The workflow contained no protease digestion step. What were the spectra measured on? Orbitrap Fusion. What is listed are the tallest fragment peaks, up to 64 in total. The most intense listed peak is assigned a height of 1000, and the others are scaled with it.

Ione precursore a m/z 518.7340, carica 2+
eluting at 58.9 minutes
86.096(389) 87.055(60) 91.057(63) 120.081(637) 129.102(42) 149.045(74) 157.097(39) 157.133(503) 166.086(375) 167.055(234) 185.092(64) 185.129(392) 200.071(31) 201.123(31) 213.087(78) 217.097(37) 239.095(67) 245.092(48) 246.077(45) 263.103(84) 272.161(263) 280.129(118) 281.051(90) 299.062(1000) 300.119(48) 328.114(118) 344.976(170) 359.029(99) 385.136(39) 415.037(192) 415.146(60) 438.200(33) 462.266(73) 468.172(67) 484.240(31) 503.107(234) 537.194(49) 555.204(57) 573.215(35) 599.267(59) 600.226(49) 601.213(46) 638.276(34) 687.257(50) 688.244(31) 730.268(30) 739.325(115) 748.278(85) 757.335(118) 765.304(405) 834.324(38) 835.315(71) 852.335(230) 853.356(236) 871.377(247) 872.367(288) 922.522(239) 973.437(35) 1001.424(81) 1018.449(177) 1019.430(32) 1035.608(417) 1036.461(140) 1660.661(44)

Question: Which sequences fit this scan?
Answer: ALSPDDGTNF
Confidence: 99%
Could also be: nothing close

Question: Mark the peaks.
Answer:
166.086	y1
280.129	y2
438.200	y4
765.304	y7
852.335	y8
185.129	b2
272.161	b3
484.240	b5
599.267	b6
757.335	b8
871.377	b9
263.103	y2-NH3
748.278	y7-NH3
834.324	y8-H2O
835.315	y8-NH3
638.276	b7-H2O
739.325	b8-H2O
157.133	a2
1036.461	prec
157.097	internal SP-CO
185.092	internal SP
201.123	internal LS
213.087	internal PD
300.119	internal SPD
328.114	internal PDD
385.136	internal PDDG
415.146	internal SPDD
600.226	internal PDDGTN
86.096	imm(L/I)
87.055	imm(N)
120.081	imm(F)

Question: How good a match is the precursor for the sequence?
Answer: A theoretical m/z of 518.7327 puts the error at +2.5 ppm.

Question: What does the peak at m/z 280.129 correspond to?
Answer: That's y2 at m/z 280.129, in other words the last 2 residues (NF), charge 1+.